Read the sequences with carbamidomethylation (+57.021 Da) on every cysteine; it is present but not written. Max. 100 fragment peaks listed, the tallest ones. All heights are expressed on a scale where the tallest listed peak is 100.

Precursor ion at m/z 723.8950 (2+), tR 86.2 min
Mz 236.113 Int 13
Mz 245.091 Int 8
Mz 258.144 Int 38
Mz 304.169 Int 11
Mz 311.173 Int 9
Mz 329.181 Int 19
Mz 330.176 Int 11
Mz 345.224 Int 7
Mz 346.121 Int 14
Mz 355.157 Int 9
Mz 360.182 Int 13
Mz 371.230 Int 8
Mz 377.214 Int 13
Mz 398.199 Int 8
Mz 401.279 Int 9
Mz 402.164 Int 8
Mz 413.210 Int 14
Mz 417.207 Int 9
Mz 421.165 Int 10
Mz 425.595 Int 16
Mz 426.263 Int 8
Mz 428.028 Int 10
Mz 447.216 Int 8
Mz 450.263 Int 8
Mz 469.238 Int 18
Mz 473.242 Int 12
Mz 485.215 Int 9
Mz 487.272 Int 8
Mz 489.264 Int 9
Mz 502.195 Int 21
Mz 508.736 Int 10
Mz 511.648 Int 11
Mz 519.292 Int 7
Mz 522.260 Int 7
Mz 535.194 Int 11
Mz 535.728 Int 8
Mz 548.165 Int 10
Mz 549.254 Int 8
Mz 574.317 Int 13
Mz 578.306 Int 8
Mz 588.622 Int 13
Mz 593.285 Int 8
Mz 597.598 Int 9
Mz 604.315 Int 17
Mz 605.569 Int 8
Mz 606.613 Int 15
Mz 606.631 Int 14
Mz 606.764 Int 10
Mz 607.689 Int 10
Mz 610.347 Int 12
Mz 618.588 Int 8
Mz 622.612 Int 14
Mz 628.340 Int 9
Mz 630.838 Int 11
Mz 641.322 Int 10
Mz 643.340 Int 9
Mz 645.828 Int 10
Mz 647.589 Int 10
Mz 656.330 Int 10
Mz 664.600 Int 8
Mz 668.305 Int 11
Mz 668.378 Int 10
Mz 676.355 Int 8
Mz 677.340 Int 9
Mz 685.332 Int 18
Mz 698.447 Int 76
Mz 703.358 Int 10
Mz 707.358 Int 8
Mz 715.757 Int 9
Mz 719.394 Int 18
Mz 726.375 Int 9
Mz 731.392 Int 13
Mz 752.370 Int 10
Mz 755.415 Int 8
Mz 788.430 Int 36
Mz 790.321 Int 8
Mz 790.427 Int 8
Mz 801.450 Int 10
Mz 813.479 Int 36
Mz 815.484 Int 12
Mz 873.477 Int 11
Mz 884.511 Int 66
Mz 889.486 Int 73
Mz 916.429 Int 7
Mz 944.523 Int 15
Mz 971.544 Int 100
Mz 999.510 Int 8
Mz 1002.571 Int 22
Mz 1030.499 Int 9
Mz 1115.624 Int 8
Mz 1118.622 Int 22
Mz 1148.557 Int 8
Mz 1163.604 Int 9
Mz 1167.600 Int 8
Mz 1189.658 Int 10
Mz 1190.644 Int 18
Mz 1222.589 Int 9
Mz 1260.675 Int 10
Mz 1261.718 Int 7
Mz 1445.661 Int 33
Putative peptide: SVAAFSADPLSLLR (confidence 99%)
Calculated mass: 1445.7878 Da | Explained intensity: 28% | Bond coverage: 8 of 13 | Residues whose order the peaks leave open: S1-V2, P9-S11, L12-R14
Peak assignments: b3 258.144, b4-18 311.173, b4 329.181, y3 401.279, y12^2 630.838, y6 698.447, y7 813.479, y8 884.511, y9 971.544, y10 1118.622, y11 1189.658, y12 1260.675

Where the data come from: Organism: Bos taurus. Recorded for this sample: strain: Holstein (donor dams); material: pooled embryos; setting: developed in vivo; time: blastocyst. The peptides result from digestion with trypsin. Instrument used: timsTOF Pro.